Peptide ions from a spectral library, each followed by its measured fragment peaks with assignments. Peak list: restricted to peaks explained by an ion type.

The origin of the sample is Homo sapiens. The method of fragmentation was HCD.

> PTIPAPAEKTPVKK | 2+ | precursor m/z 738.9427
> 1278.783 49 y12
> 1165.695 999 y11
> 1147.681 57 y11-H2O
> 1068.642 93 y10
> 997.605 410 y9
> 900.551 43 y8
> 829.517 59 y7
> 700.473 55 y6
> 594.326 73 internal-PAPAEK
> 583.351 153 y11²⁺
> 572.377 119 y5
> 534.824 50 y10²⁺
> 527.283 86 internal-PAEKT
> 499.306 317 y9²⁺
> 471.329 189 y4
> 466.230 47 internal-PAPAE
> 426.232 61 internal-PAEK
> 325.224 53 internal-PVK
> 312.192 120 b3
> 298.140 60 internal-PAE
> 294.182 399 b3-H2O
> 275.208 112 y2
> 199.108 623 b2
> 181.098 800 b2-H2O
> 171.113 178 a2
> 169.097 110 internal-PA
> 147.113 62 y1
> 141.103 74 internal-PA-CO
> 130.087 38 y1-NH3
> 129.102 131 y1-H2O
Posterior probability: 99%

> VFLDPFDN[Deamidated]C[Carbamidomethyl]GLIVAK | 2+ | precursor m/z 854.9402
> 1349.641 117 y12
> 1234.623 466 y11
> 1137.562 80 y10
> 990.492 121 y9
> 875.467 107 y8
> 675.324 49 y12²⁺
> 617.814 443 y11²⁺
> 475.259 105 b4
> 430.305 35 y4
> 376.188 185 internal-FLD
> 360.229 75 b3
> 360.157 85 internal-DPF
> 317.221 158 y3
> 261.161 79 internal-FL
> 247.146 867 b2
> 245.130 40 internal-PF
> 233.166 87 internal-FL-CO
> 219.150 999 a2
> 218.152 151 y2
> 217.135 49 internal-PF-CO
> 213.087 39 internal-DP
> 201.124 119 y2-NH3
> 147.114 137 y1
> 130.087 100 y1-NH3
> 129.103 106 y1-H2O
> 120.082 587 immonium F
Posterior probability: 99%

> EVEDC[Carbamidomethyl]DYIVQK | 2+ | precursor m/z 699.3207
> 1169.521 166 y9
> 1040.482 203 y8
> 925.448 134 y7
> 765.419 173 y6
> 730.241 85 b6-H2O
> 650.392 160 y5
> 487.327 182 y4
> 455.178 119 b4-H2O
> 391.094 103 internal-DC[Carbamidomethyl]D
> 374.242 466 y3
> 340.152 79 b3-H2O
> 276.067 103 internal-DC[Carbamidomethyl]
> 275.173 255 y2
> 258.146 334 y2-NH3
> 257.162 173 y2-H2O
> 245.079 125 internal-ED
> 229.119 219 b2
> 228.136 145 internal-VQ
> 227.068 110 internal-ED-H2O
> 211.109 320 b2-H2O
> 201.125 999 a2
> 147.114 365 y1
> 136.077 204 immonium Y
> 133.044 127 immonium C(cam)
> 130.087 176 y1-NH3
> 129.103 223 y1-H2O
> 102.056 269 a1
Posterior probability: 99%

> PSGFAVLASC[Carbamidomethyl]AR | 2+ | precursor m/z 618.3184
> 1138.574 335 y11
> 1051.544 361 y10
> 847.450 780 y8
> 776.413 701 y7
> 677.343 999 y6
> 564.259 605 y5
> 559.290 208 b6
> 531.295 171 a6
> 493.222 275 y4
> 460.221 348 b5
> 442.212 150 b5-H2O
> 432.226 215 a5
> 389.185 251 b4
> 361.189 555 a4
> 242.115 456 b3
> 224.104 326 b3-H2O
> 185.093 464 b2
> 175.120 238 y1
> 157.098 443 a2
> 133.044 328 immonium C(cam)
> 120.082 721 immonium F
Posterior probability: 99%